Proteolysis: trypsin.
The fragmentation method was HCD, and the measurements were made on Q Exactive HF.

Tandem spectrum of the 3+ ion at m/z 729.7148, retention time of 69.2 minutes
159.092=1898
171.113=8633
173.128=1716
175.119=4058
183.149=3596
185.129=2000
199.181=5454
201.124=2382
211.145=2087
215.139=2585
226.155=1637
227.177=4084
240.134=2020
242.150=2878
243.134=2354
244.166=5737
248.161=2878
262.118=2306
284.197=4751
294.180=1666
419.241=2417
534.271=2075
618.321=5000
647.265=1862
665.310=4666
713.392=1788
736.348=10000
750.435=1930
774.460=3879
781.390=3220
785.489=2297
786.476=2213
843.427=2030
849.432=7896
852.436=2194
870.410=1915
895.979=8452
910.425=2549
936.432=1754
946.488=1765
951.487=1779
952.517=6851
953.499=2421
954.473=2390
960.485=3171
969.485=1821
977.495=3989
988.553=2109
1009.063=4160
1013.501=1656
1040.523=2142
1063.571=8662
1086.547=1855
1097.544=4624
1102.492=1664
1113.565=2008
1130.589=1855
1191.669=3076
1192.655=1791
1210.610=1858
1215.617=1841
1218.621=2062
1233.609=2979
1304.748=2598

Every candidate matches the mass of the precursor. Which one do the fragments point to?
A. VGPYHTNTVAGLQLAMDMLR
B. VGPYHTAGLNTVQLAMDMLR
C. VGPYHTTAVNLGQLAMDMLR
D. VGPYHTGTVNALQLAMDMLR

The answer is A.

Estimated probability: 0.90
Marked peaks: {"736.35": "y6+", "849.43": "y7+", "665.31": "y5+", "1097.54": "b11+", "175.12": "y1+", "977.50": "y8+", "242.15": "int. AGL", "419.24": "y3+", "1040.52": "b10+", "534.27": "y4+", "1218.62": "y11+", "870.41": "b8+", "1210.61": "b12+", "1130.59": "y10-NH3+", "969.49": "b9+", "226.16": "a3+"}